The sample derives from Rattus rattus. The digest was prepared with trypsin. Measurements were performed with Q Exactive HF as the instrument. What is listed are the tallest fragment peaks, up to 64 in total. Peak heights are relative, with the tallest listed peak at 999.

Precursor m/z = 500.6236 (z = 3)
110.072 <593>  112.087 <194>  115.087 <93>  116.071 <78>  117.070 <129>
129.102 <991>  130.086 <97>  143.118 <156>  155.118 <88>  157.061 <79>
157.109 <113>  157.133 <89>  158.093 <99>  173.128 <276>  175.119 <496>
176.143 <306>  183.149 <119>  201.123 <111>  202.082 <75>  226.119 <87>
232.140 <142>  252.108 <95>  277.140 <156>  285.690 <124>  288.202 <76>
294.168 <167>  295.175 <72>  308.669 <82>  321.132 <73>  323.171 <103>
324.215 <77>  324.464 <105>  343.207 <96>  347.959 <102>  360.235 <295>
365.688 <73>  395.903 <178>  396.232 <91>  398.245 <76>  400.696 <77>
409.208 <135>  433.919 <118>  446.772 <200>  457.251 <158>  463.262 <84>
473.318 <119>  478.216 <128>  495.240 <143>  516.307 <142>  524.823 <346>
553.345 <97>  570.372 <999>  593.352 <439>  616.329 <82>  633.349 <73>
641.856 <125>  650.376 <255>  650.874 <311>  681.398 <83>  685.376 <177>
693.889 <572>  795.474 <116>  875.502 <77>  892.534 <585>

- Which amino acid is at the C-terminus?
  R, that is, arginine.

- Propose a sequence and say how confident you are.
  LSNHRPPQPLKGR
P(correct): 0.99

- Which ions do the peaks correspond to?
  y5 (570.37) | imm. H (110.07) | y8 (892.53) | y12++ (693.89) | y1 (175.12) | y10++ (593.35) | y9++ (524.82) | y11++ isotope (650.87) | y3 (360.24) | a2 (173.13) | y11++ (650.38) | y8++ (446.77) | imm. R-NH3 (112.09) | y10+++ (395.90) | y12-NH3++ (685.38) | internal HR (294.17) | internal SNHR (495.24) | y9-NH3++ (516.31) | y2 (232.14) | y11-NH3++ (641.86) | y5++ (285.69) | y4 (473.32) | y11+++ (433.92) | y1-H2O (157.11) | b2 (201.12) | internal PPQ (323.17) | y1-NH3 (158.09) | y5-NH3 (553.35) | y3-NH3 (343.21) | internal NH (252.11) | internal PQ (226.12) | y6-NH3 (681.40) | y8-NH3 (875.50) | y7++ (398.25) | internal SN (202.08)